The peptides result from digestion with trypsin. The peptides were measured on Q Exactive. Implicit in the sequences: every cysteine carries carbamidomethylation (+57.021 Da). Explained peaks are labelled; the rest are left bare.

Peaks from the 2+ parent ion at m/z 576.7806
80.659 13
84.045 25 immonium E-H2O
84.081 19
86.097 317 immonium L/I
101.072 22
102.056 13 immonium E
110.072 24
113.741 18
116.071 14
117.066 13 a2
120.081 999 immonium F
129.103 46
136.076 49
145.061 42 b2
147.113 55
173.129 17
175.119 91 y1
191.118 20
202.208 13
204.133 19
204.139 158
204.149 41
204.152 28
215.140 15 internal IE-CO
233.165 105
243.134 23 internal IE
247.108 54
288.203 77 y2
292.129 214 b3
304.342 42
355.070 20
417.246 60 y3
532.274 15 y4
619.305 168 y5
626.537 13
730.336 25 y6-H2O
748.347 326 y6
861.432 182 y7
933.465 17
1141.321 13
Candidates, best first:
1) SGFIESDELR [99%]
Explained intensity: 76%; Cleavages seen: 8 of 9; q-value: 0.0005; Neutral mass: 1151.547 Da